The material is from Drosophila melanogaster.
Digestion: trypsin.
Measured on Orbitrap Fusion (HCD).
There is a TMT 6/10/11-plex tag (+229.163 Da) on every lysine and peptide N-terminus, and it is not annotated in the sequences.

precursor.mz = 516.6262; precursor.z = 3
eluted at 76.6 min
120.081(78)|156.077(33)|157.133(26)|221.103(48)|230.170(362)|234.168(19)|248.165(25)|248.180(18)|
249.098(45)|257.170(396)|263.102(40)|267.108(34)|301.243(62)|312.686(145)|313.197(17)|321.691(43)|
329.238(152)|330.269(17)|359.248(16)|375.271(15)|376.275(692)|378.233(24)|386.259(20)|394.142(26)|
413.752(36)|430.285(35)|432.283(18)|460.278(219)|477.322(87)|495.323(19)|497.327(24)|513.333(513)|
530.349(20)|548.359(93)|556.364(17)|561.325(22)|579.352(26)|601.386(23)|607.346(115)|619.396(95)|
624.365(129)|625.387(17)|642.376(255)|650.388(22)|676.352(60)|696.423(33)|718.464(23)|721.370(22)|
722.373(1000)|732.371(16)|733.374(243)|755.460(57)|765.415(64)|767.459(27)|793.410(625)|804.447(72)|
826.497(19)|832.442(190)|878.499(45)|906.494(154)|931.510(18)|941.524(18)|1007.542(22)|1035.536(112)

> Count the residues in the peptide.
9 amino acid residues.

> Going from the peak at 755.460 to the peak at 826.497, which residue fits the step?
The observed gap, 71.037, agrees with the residue mass of alanine (A), 71.037.

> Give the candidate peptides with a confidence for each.
#1 VMFDALEHK, secure

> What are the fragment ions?
120.081 [Imm-F]; 230.170 [tag ion]; 249.098 [internal-EH-H2O]; 257.170 [y2++]; 263.102 [internal-FD]; 267.108 [internal-EH]; 301.243 [a1]; 312.686 [y3-H2O++]; 321.691 [y3++]; 329.238 [b1]; 359.248 [y1-NH3]; 376.275 [y1]; 378.233 [y4++]; 394.142 [internal-MFD]; 413.752 [y5++]; 432.283 [a2]; 460.278 [b2]; 495.323 [y2-H2O]; 513.333 [y2]; 579.352 [a3]; 607.346 [b3]; 624.365 [y3-H2O]; 642.376 [y3]; 722.373 [b4]; 755.460 [y4]; 765.415 [a5]; 793.410 [b5]; 826.497 [y5]; 878.499 [a6]; 906.494 [b6]; 941.524 [y6]; 1007.542 [a7]; 1035.536 [b7]
Further peaks fit a co-eluting peptide: SIMDGVVAATK (3+), giving 430.285 [b2]; 477.322 [y2]; 548.359 [y3]; 561.325 [b3]; 619.396 [y4]; 676.352 [b4]; 718.464 [y5]; 733.374 [b5]; 832.442 [b6]; 931.510 [b7]